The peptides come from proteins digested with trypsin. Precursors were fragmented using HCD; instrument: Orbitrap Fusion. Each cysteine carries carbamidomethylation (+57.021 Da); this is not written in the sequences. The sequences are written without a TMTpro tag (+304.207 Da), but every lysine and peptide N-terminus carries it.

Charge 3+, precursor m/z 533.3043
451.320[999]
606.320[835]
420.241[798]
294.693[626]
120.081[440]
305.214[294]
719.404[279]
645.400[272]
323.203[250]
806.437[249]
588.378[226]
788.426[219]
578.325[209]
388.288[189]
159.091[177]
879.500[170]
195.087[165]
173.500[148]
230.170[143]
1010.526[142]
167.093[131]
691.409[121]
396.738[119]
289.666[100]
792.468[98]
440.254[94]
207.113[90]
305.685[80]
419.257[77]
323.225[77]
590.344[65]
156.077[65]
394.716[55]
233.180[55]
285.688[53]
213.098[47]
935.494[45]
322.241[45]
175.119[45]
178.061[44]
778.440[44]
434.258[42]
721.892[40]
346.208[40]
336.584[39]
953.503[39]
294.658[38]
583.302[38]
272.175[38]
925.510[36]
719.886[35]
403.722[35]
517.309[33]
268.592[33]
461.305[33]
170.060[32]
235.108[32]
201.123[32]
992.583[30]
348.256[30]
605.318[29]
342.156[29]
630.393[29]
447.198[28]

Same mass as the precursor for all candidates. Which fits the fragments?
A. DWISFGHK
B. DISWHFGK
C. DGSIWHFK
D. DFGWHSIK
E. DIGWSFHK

Answer: A
How many b and y ions does each candidate match? 16 for A, 5 for B, 2 for C, 2 for D and 6 for E.

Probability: 99%
Annotation:
y(1): 451.320
b(2): 606.320
b(1): 420.241
y(2)++: 294.693
F immonium: 120.081
intact tag: 305.214
b(3): 719.404
y(3): 645.400
y(3)++: 323.203
b(4): 806.437
y(2): 588.378
b(4)-H2O: 788.426
a(2): 578.325
W immonium: 159.091
y(5): 879.500
int GH: 195.087
b(6): 1010.526
int GH-CO: 167.093
a(3): 691.409
y(4)++: 396.738
y(4): 792.468
y(5)++: 440.254
int SF-CO: 207.113
b(5)-H2O: 935.494
a(4): 778.440
b(5): 953.503
a(5): 925.510
int SF: 235.108
int IS: 201.123
y(6): 992.583
int FGH: 342.156